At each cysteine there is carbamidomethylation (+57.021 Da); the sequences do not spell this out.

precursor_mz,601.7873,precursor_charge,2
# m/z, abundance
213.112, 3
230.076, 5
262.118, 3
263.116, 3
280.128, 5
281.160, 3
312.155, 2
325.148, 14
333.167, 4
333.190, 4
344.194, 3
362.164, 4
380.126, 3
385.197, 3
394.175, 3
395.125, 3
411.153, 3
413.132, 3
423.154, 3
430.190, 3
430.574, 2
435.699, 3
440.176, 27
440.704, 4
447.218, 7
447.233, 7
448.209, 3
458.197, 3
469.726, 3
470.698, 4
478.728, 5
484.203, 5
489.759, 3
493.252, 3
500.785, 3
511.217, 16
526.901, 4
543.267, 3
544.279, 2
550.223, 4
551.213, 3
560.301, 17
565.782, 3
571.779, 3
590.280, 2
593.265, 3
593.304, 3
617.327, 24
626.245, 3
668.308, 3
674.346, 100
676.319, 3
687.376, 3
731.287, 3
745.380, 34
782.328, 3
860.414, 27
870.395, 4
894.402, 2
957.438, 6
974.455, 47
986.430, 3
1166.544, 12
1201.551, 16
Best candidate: EVNDAGGINGEK - 0.99
Mods: none | Formula: C48H79N15O21 | Mass error: +2.1 ppm | Explained intensity: 67% | Species: Brucella abortus | Order taken from the database: E1-V2, G10-K12
Peaks accounted for:
- 230.076: int. ND
- 325.148: b3-H2O
- 430.190: y4-NH3
- 440.176: b4-H2O
- 447.218: y4
- 478.728: y10-H2O++
- 511.217: b5-H2O
- 543.267: y5-NH3
- 560.301: y5
- 593.265: prec-NH3++
- 617.327: y6
- 626.245: b7-NH3
- 674.346: y7
- 745.380: y8
- 860.414: y9
- 870.395: b9
- 957.438: y10-NH3
- 974.455: y10

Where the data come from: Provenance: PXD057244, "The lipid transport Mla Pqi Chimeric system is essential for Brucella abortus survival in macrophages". Sample from Brucella abortus. The peptides come from proteins digested with trypsin. The measurements were made on timsTOF Pro.